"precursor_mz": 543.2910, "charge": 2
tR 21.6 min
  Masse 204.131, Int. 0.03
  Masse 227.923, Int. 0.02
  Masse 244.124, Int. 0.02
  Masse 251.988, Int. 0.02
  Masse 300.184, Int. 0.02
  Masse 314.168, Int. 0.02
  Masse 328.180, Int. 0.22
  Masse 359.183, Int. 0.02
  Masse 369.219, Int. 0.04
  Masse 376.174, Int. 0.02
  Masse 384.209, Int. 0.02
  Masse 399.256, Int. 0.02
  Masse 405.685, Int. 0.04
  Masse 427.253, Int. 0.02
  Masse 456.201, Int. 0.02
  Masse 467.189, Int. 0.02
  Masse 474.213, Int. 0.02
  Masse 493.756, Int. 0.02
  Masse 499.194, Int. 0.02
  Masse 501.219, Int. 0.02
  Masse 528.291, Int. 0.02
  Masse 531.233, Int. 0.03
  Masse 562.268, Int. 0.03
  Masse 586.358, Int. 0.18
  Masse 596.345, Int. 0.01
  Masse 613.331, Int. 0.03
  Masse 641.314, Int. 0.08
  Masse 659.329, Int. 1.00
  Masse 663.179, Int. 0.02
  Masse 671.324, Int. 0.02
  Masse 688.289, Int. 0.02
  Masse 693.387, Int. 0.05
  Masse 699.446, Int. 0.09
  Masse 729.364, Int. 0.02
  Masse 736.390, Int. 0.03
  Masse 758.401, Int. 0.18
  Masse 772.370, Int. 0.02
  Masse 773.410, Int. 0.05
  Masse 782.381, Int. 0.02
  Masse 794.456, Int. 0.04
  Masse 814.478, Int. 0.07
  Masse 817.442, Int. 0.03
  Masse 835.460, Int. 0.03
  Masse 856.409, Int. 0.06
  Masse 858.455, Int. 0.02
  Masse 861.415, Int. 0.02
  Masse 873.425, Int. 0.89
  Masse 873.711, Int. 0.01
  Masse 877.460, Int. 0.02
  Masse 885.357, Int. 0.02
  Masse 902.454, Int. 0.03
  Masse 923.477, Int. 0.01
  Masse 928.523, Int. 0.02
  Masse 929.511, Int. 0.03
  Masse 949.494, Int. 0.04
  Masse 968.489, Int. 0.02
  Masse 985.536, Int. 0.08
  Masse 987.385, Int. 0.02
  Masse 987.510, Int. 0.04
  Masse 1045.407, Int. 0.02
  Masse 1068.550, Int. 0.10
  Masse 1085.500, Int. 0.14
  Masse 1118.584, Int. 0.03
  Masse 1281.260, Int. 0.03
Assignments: 204.13: y2 +GK, 376.17: y4 +GD, 562.27: y6 +SV, 659.33: y7 +P, 758.40: y8 +V, 873.43: y9 +D, 493.76: y10++ +I, 328.18: b3 +VID, 427.25: b4 +V, 641.31: y7-H2O, 856.41: y9-NH3, 968.49: y10-H2O, 300.18: a3, 399.26: a4
Peptide: VIDVPSVGDGK, 0.99
Mods: none | Molecular formula: C47H80N12O17 | Intensity explained: 60% | Bonds covered: 7 of 10 | Source protein: glycine--tRNA ligase (PDIGIT_LOCUS6980, A0A9W4UGK9) | Taxon: Periconia digitata | Neutral mass: 1084.567 Da | Termini: one end was not made by the enzyme

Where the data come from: Organism of origin: Periconia digitata. Recorded for this sample: strain: Y3 (CNCM I-4278); material: mycelium. The digestion used trypsin. The instrument in this experiment was timsTOF Pro.